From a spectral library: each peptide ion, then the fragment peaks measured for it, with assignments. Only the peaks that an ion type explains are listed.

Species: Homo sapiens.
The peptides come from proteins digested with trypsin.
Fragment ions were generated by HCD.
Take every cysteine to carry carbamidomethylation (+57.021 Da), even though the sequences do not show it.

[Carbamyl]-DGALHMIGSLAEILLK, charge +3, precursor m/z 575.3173
129.102 26 y1-H2O
130.086 18 y1-NH3
145.061 12 GS internal
147.113 28 y1
157.133 8 AL-CO internal
173.091 8 AE-CO internal
173.129 17 SL-CO internal
185.129 10 AL internal
199.180 12 IL-CO internal
201.087 20 AE internal
201.123 14 SL internal
227.175 13 IL internal
243.133 10 EI internal
251.149 10 LH internal
260.197 40 y2
314.170 38 LAE internal
356.218 10 EIL internal
373.281 28 y3
427.255 24 LAEI internal
486.366 21 y4
615.408 38 y5
668.280 52 b6
686.443 100 y6
781.362 27 b7
799.526 13 y7
838.377 15 b8
886.556 12 y8
907.408 43 b9-H2O
925.418 25 b9
943.580 20 y9
Est. probability: 99%